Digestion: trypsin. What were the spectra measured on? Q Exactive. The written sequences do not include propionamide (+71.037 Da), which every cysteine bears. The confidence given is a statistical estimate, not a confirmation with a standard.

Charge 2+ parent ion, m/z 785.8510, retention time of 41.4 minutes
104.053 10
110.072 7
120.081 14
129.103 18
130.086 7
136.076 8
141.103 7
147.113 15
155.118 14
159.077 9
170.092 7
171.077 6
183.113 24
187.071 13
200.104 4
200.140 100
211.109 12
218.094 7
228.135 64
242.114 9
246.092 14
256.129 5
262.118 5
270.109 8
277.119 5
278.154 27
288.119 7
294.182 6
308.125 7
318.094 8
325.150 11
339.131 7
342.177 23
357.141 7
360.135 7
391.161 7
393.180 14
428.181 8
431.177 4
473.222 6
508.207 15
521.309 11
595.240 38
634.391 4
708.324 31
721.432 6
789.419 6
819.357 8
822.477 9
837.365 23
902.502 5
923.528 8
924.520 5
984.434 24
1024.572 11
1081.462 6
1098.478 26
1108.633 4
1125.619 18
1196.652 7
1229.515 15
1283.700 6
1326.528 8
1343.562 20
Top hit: NLNMNFELSDDMK [0.99]
Mods: none
Error: +4.5 ppm
Backbone bonds with an ion: 11 of 12
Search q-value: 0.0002
Neutral mass: 1569.687 Da
Peak assignments: 104.053 = imm(M); 120.081 = imm(F); 129.103 = y1-H2O; 130.086 = y1-NH3; 147.113 = y1; 200.140 = a2; 211.109 = b2-NH3; 218.094 = internal NM-CO; 228.135 = b2; 246.092 = internal NM; 262.118 = internal NF; 277.119 = internal FE; 278.154 = y2; 318.094 = internal SDD; 325.150 = b3-NH3; 342.177 = b3; 360.135 = internal NMN; 391.161 = internal NFE; 393.180 = y3; 431.177 = internal LSDD; 473.222 = b4; 508.207 = y4; 595.240 = y5; 708.324 = y6; 819.357 = y7-H2O; 837.365 = y7; 984.434 = y8; 1098.478 = y9; 1229.515 = y10; 1326.528 = y11-NH3; 1343.562 = y11